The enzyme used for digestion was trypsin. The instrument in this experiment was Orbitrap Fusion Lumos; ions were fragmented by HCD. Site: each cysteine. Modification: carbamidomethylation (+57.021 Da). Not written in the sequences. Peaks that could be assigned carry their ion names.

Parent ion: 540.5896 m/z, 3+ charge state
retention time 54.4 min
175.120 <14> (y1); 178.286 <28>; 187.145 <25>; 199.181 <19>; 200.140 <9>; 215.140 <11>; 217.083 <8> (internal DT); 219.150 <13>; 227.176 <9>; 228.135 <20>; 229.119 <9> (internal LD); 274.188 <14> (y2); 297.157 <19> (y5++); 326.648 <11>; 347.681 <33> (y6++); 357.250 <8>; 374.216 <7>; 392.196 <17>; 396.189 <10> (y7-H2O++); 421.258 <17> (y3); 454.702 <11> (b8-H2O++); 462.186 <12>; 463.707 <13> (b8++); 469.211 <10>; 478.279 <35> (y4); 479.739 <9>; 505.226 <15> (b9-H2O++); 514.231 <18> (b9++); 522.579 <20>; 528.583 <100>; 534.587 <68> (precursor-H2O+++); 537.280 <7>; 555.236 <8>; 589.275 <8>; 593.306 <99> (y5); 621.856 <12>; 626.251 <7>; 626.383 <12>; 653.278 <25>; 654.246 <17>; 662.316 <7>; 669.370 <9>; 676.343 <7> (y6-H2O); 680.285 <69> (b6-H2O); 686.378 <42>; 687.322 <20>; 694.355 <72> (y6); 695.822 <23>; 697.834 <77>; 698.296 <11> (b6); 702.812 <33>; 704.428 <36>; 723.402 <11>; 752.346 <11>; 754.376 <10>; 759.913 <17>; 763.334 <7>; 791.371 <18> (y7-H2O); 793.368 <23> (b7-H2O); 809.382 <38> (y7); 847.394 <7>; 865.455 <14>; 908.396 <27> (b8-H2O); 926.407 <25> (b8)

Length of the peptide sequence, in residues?
14 residues in total.

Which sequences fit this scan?
EGIHTCLDTN[Deamidated]GFVR
P(correct): 0.99
Alternative assignments: nothing close

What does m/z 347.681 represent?
It is y6++ at m/z 347.681: the last 6 residues (TNGFVR), charge 2+.

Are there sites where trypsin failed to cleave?
No missed cleavages.